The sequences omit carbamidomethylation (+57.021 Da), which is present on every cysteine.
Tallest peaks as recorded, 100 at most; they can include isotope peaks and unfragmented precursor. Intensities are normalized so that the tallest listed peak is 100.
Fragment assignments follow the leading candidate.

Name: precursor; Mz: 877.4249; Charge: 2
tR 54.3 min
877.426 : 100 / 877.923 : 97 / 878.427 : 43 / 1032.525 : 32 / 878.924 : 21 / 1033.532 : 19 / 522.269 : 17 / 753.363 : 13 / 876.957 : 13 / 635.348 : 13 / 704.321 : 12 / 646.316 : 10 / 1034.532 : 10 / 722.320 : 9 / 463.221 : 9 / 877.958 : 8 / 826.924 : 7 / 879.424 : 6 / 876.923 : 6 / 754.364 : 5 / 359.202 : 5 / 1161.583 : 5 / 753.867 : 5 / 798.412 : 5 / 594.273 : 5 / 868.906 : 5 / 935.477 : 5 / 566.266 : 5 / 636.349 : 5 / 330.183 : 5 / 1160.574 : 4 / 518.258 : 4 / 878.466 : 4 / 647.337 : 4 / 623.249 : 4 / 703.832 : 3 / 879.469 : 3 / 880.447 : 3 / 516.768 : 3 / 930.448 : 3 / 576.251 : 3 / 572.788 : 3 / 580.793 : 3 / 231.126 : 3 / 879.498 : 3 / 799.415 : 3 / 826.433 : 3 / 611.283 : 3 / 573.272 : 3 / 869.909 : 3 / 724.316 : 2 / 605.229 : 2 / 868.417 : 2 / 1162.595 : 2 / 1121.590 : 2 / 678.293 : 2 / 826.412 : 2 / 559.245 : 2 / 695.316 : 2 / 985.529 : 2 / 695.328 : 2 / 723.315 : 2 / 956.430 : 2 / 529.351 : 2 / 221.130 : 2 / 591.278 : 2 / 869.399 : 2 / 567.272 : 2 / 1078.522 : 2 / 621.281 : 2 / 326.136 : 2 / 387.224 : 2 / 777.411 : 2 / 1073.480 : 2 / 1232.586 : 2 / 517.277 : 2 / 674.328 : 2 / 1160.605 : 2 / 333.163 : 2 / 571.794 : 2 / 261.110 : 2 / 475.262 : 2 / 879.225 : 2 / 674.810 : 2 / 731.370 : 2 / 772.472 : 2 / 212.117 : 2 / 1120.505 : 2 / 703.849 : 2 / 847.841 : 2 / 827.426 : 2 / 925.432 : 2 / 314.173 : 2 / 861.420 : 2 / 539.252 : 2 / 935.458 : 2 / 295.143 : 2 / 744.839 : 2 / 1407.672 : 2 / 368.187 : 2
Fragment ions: y3 +SPR 359.20; y4 +Y 522.27; y5 +I 635.35; y6 +Y 798.41; y7 +H 935.48; y8 +P 1032.53; y8 2+ 516.77; y9 +Q 1160.57; y9 2+ 580.79; y10 2+ +M 646.32; y11 2+ +D 703.83; y12 2+ +V 753.36; b4 463.22; b6 +MQ 722.32; b8 +PH 956.43; b10 +YI 1232.59; y9-H2O 2+ 571.79; y11-NH3 2+ 695.32; y12-NH3 2+ 744.84; b3-H2O 330.18; b5-H2O 576.25; b6-H2O 704.32; a2 221.13; prec-H2O 2+ 868.42; prec-NH3 2+ 868.91; prec 2+ 877.43; internal PHYIY 674.33; y5 isotope 636.35; y12 2+ isotope 753.87; y12 2+ 2nd isotope 754.36; y6 isotope 799.42; prec 2+ isotope 877.92; prec 2+ 2nd isotope 878.43; prec 2+ 3rd isotope 878.92; y8 isotope 1033.53; y8 2nd isotope 1034.53; y9 isotope 1161.58; y9 2nd isotope 1162.60
Rank 1: FTVDMQPHYIYSPR (prob. 0.99)
Modified residues: none
Monoisotopic mass: 1752.8294 Da
Precursor mass error: +3.3 ppm
Intensity explained: 74%
Bond coverage: 10 of 13
Observed mass: 1752.835 Da
Stretches of unproven order: F1-T2, S12-R14

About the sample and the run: The biological source of the sample is Adineta vaga. Sample conditions: material: whole animal soluble protein extract. For digestion, trypsin was used. Spectra from timsTOF Pro.